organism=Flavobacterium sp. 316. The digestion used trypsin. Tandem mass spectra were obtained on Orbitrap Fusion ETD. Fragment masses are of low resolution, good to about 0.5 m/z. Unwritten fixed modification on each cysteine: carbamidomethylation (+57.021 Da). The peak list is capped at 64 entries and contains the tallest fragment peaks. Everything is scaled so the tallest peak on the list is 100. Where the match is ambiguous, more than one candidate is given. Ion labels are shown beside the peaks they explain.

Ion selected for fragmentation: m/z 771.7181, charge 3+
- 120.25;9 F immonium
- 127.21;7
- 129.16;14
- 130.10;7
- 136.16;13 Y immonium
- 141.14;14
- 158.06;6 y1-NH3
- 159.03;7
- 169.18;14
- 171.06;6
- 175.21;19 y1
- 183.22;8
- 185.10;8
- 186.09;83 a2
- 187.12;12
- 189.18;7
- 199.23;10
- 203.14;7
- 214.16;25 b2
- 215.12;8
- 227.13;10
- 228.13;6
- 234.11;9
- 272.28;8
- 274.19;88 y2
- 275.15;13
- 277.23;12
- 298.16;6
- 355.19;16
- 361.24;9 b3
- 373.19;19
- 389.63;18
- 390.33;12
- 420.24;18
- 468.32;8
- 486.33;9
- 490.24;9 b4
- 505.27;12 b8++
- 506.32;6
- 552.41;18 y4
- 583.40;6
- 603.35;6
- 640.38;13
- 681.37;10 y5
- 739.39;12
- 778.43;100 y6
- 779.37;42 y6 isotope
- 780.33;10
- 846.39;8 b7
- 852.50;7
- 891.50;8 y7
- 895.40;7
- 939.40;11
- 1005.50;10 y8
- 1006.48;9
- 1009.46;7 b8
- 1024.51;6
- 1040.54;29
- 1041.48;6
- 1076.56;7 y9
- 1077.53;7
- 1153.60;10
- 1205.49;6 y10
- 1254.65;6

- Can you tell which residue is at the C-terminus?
  Arginine [R].

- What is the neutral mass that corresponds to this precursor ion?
  2312.132 Da; that is (m/z − 1.00728) times 3.

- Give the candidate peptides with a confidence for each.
  NVFELKDYVEANLPEYDVR [0.99]